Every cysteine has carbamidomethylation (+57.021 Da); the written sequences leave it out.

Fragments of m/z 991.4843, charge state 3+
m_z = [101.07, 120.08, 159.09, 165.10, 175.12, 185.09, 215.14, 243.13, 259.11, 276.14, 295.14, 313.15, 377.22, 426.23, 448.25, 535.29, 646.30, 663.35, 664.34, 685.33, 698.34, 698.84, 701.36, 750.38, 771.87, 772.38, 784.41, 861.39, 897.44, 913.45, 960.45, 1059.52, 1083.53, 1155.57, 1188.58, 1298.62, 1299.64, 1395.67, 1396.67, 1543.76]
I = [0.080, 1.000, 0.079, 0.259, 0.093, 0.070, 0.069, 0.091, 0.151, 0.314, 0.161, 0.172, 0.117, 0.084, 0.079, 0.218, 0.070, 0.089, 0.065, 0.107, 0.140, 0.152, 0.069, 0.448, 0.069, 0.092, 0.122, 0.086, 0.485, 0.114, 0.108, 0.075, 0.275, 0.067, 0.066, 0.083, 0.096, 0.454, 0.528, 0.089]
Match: FQPSLGACVVELEFPSQWFSQSATTR
Probability correct: 99%
Modified residues: only the fixed ones
Explained intensity: 87%
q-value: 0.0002
Order not shown by the fragments: F1-Q2, P3-A7, L12-E13, S16-Q17
Ion assignments: 120.08 immonium F, 1396.67 y12 13C, 897.44 y8, 1395.67 y12, 750.38 y7, 276.14 b2, 1083.53 y9, 535.29 y5, 313.15 int(QPS), 295.14 int(QPS-H2O), 698.84 y12^2+ 13C, 259.11 b2-NH3, 698.34 y12^2+, 377.22 y3, 960.45 b9, 175.12 y1, 772.38 y13^2+ 13C, 243.13 int(EL), 663.35 y6, 861.39 b8, 426.23 int(QPSL), 1298.62 y11, 101.07 immonium Q, 448.25 y4, 159.09 immonium W, 1059.52 b10, 646.30 int(PSQWF), 185.09 int(PS), 215.14 int(EL-CO), 771.87 y13^2+, 701.36 b7, 1188.58 b11

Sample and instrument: The study's record names Mus musculus and Rattus norvegicus. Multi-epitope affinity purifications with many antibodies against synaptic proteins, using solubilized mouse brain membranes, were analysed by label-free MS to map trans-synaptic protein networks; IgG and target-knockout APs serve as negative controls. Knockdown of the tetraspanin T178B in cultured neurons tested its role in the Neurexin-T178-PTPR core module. The protease here was trypsin. Fragmentation = HCD.